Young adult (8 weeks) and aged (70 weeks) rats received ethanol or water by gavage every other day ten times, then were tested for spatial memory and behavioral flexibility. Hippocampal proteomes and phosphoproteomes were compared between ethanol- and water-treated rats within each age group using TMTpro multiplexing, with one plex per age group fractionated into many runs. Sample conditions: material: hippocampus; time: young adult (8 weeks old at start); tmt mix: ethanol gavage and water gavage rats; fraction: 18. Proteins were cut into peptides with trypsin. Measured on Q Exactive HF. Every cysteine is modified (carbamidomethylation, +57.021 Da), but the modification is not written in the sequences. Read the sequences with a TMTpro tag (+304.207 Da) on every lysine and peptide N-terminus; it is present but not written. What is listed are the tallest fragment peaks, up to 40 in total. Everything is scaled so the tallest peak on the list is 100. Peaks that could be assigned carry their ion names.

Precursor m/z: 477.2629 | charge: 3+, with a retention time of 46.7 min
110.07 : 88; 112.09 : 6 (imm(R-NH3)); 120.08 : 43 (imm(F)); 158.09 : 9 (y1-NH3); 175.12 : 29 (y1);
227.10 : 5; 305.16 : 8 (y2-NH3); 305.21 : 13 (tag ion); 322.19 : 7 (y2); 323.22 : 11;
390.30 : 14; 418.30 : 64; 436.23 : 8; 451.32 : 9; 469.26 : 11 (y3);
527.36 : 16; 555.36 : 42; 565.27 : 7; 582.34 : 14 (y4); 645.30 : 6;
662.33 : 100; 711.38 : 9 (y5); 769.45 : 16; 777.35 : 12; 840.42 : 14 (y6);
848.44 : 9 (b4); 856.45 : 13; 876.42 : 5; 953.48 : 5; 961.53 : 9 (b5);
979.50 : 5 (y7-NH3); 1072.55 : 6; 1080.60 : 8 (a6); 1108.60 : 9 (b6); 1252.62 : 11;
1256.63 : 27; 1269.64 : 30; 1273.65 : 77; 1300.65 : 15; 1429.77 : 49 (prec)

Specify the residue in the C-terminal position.
Arginine (R)

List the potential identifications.
#1 EREELFFR, 0.99

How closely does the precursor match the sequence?
The theoretical value, m/z 477.2635, yields a relative error of -1.2 ppm.